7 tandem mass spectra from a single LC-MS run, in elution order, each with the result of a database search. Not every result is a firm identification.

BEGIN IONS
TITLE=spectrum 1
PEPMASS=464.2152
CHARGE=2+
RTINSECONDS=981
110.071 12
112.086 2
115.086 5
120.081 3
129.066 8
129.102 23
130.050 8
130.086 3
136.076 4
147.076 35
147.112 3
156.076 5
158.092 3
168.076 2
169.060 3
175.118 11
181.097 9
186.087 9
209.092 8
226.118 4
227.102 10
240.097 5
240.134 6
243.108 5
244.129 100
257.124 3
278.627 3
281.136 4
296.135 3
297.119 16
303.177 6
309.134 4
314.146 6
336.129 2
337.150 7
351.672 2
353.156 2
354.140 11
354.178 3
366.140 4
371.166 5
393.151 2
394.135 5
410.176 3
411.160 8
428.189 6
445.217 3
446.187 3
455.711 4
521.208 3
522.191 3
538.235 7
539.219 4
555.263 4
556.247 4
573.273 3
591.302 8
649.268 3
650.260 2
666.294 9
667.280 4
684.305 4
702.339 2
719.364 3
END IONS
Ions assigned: 147.076 [y1 +Q], 244.129 [y2 +P], 186.087 [b2 +QG], 314.146 [b3 +Q], 371.166 [b4 +G], 428.189 [b5 +G], 556.247 [b6 +Q], 684.305 [b7 +Q], 129.066 [y1-H2O], 130.050 [y1-NH3], 226.118 [y2-H2O], 227.102 [y2-NH3], 354.178 [y3-H2O], 168.076 [b2-H2O], 169.060 [b2-NH3], 296.135 [b3-H2O], 297.119 [b3-NH3], 353.156 [b4-H2O], 354.140 [b4-NH3], 410.176 [b5-H2O], 411.160 [b5-NH3], 538.235 [b6-H2O], 539.219 [b6-NH3], 666.294 [b7-H2O], 667.280 [b7-NH3], 158.092 [a2], 243.108 [int GQG], 257.124 [int QQ]
Match: QGQGGQQPQ - confident

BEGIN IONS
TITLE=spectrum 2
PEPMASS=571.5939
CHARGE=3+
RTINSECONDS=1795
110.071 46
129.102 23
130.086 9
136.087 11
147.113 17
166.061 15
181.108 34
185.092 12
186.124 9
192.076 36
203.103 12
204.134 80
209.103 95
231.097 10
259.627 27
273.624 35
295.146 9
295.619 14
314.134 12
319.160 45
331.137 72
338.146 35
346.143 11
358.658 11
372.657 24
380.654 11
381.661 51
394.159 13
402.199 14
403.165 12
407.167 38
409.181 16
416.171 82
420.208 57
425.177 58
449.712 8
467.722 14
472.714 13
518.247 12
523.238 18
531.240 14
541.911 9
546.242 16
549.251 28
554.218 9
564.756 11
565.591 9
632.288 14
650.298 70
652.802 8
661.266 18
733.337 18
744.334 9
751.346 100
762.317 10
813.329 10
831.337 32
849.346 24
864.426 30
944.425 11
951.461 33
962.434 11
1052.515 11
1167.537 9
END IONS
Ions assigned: 147.113 [y1 +K], 204.134 [y2 +G], 319.160 [y3 +N[+0.9840]], 420.208 [y4 +T], 549.251 [y5 +E], 650.298 [y6 +T], 751.346 [y7 +T], 864.426 [y8 +L], 951.461 [y9 +S], 1052.515 [y10 +T], 1167.537 [y11 +D], 652.802 [y12++ +H], 209.103 [b2 +AH], 338.146 [b3 +E], 409.181 [b4 +A], 546.242 [b5 +H], 273.624 [b5++], 661.266 [b6 +D], 331.137 [b6++], 762.317 [b7 +T], 381.661 [b7++], 849.346 [b8 +S], 425.177 [b8++], 962.434 [b9 +L], 129.102 [y1-H2O], 130.086 [y1-NH3], 186.124 [y2-H2O], 402.199 [y4-H2O], 531.240 [y5-H2O], 632.288 [y6-H2O], 733.337 [y7-H2O], 467.722 [y9-NH3++], 518.247 [y10-NH3++], 744.334 [y14-NH3++], 372.657 [b7-H2O++], 831.337 [b8-H2O], 416.171 [b8-H2O++], 944.425 [b9-H2O], 472.714 [b9-H2O++], 523.238 [b10-H2O++], 181.108 [a2], 565.591 [precursor-H2O+++], 185.092 [int TT-H2O], 203.103 [int TT], 231.097 [int TE], 110.071 [imm. H]
Match: AHEAHDTSLTTETN[+0.9840]GK - confident

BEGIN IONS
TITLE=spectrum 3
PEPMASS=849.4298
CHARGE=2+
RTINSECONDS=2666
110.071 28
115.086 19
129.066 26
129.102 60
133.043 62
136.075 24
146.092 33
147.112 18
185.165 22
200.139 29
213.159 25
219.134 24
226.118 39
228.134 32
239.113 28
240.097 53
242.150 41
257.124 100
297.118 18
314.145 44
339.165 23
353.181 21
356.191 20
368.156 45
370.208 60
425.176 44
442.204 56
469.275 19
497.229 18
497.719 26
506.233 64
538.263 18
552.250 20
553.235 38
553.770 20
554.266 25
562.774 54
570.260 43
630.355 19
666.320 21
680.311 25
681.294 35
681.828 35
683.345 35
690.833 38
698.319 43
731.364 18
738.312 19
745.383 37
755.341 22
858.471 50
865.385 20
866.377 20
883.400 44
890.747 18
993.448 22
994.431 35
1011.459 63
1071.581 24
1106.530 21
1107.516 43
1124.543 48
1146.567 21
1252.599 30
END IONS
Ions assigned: 219.134 [y2 +IS], 257.124 [b2 +QQ], 442.204 [b4 +QG], 570.260 [b5 +Q], 698.319 [b6 +Q], 755.341 [b7 +G], 883.400 [b8 +Q], 1011.459 [b9 +Q], 1124.543 [b10 +L], 1252.599 [b11 +Q], 239.113 [b2-H2O], 240.097 [b2-NH3], 368.156 [b3-NH3], 425.176 [b4-NH3], 552.250 [b5-H2O], 553.235 [b5-NH3], 680.311 [b6-H2O], 681.294 [b6-NH3], 738.312 [b7-NH3], 865.385 [b8-H2O], 866.377 [b8-NH3], 993.448 [b9-H2O], 994.431 [b9-NH3], 1106.530 [b10-H2O], 1107.516 [b10-NH3], 185.165 [int VI-CO], 200.139 [int QV-CO], 213.159 [int VI], 228.134 [int QV], 242.150 [int QL], 314.145 [int QQG], 356.191 [int QQV], 370.208 [int QQL], 469.275 [int LQQV]
Match: QQQGQQGQQLQQVIS - confident

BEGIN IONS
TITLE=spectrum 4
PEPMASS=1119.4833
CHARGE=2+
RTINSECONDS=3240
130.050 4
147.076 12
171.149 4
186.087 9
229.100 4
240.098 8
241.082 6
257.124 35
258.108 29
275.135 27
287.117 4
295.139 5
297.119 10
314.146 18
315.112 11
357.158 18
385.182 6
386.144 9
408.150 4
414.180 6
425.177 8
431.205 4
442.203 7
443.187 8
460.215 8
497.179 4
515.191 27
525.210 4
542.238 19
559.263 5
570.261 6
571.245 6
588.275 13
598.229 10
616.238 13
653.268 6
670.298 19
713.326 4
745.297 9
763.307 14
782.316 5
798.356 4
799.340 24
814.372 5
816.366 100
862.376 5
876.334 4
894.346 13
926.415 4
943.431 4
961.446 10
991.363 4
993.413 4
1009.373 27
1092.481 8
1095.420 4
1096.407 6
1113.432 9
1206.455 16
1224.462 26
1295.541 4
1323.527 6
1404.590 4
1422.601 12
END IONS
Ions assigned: 147.076 [y1 +Q], 275.135 [y2 +Q], 460.215 [y4 +GQ], 588.275 [y5 +Q], 816.366 [y7 +PM], 713.326 [b7], 814.372 [b8 +T], 961.446 [b9 +F], 1092.481 [b10 +M], 1422.601 [b13 +DSQ], 130.050 [y1-NH3], 257.124 [y2-H2O], 258.108 [y2-NH3], 385.182 [y3-H2O], 442.203 [y4-H2O], 443.187 [y4-NH3], 571.245 [y5-NH3], 799.340 [y7-NH3], 943.431 [b9-H2O], 1404.590 [b13-H2O], 171.149 [a2], 314.146 [int QGQ], 315.112 [int PGC[+57.0215]], 357.158 [int QPM], 414.180 [int VPGC[+57.0215]], 515.191 [int PGC[+57.0215]AE], 542.238 [int PMQGQ], 616.238 [int PGC[+57.0215]AET], 670.298 [int PMQGQQ]
Match: VVPGC[+57.0215]AETFMDSQPMQGQQQ - probable

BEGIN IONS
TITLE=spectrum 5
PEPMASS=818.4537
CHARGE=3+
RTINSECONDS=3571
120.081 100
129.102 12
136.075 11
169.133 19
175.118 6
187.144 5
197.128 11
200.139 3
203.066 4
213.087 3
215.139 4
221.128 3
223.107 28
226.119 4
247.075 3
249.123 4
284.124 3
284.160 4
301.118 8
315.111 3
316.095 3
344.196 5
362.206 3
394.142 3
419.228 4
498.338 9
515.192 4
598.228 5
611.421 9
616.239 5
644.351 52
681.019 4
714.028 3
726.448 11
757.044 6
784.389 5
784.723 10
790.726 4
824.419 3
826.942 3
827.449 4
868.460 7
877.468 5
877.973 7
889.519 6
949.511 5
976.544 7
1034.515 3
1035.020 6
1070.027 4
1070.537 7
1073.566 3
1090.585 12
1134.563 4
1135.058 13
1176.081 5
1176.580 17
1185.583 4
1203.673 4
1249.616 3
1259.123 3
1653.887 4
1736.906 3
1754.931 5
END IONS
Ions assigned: 175.118 [y1 +R], 498.338 [y4 +PIL], 611.421 [y5 +L], 726.448 [y6 +D], 889.519 [y7 +Y], 976.544 [y8 +S], 1090.585 [y9 +N], 1203.673 [y10 +L], 949.511 [b8], 1073.566 [y9-NH3], 644.351 [y11-NH3++], 136.075 [imm. Y]
Match: VYKPQLGYISTLNSYDLPILR - probable

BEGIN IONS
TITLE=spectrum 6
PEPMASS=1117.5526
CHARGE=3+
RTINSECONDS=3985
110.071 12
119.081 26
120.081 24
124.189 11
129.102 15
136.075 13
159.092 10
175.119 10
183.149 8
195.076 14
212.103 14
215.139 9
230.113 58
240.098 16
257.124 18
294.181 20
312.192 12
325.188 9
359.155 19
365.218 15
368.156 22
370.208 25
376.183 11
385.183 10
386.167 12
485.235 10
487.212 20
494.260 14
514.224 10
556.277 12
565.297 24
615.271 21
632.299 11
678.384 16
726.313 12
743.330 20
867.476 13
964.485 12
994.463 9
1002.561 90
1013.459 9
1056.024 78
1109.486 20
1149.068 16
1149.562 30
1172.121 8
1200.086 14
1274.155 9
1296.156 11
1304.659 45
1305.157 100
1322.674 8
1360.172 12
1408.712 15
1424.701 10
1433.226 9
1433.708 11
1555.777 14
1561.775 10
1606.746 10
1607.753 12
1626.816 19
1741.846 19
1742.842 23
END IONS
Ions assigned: 294.181 [y2 +FK], 365.218 [y3 +A], 494.260 [y4 +E], 565.297 [y5 +A], 678.384 [y6 +I], 1002.561 [y9 +PNI], 1408.712 [y13], 1555.777 [y14 +F], 1626.816 [y15 +A], 1741.846 [y16 +N[+0.9840]], 1056.024 [y20++], 1149.068 [y21++ +W], 1304.659 [y24++ +PLT], 230.113 [b2 +TQ], 359.155 [b3 +E], 487.212 [b4 +Q], 615.271 [b5 +Q], 743.330 [b6 +Q], 129.102 [y1-H2O], 1296.156 [y24-NH3++], 1360.172 [y25-NH3++], 212.103 [b2-H2O], 726.313 [b6-NH3], 215.139 [int LT], 257.124 [int QQ], 312.192 [int PLT], 325.188 [int PNI], 368.156 [int QEQ-H2O], 370.208 [int PSGK], 385.183 [int QQQ], 386.167 [int QEQ], 485.235 [int PSGKN[+0.9840]], 514.224 [int QEQQ], 120.081 [imm. F], 159.092 [imm. W], 1149.562 [y21++ 13C], 1305.157 [y24++ 13C], 1742.842 [y16 13C]
Match: TQEQQQPLTWPSGKN[+0.9840]AFSGFDPNIIAEAFK - confident

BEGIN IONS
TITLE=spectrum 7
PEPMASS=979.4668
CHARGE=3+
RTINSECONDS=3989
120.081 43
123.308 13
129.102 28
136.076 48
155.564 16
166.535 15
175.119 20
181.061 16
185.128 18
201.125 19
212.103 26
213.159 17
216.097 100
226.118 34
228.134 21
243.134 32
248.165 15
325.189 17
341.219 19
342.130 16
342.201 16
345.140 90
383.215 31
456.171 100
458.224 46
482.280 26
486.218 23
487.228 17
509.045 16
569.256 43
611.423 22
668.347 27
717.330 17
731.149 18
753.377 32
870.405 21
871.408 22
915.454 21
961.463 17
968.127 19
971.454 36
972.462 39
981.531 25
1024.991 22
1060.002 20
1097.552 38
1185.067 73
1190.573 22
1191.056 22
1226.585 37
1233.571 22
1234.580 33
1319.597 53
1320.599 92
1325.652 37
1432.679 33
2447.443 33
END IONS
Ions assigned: 175.119 [y1 +R], 383.215 [y3 +HA], 482.280 [y4 +V], 668.347 [y6 +AD], 870.405 [y8 +SD], 971.454 [y9 +T], 1319.597 [y12 +SNF], 1432.679 [y13 +L], 216.097 [b2 +SQ], 345.140 [b3 +E], 458.224 [b4 +L], 342.201 [int ELV], 120.081 [imm. F], 871.408 [y8 13C], 972.462 [y9 13C], 1320.599 [y12 13C]
Match: SQELVMEAN[+0.9840]GLESLLSNFTSDADVHAR picked at isotope +2 - likely / SQELVMEANGLESLLSNFTSDADVHAR picked at isotope +3 - unlikely

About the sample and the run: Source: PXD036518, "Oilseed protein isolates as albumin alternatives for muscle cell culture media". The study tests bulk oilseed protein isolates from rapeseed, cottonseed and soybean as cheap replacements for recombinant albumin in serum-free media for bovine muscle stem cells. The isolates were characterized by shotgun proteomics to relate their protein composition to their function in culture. Sample details: organism: Brassica napus; material: rapeseed protein isolate; extract: alkaline extraction, acid precipitation, soluble at pH 7.2, ultrafiltration 3 kDa. Protease used: trypsin. Fragmentation by HCD; spectra measured on Orbitrap Exploris 480.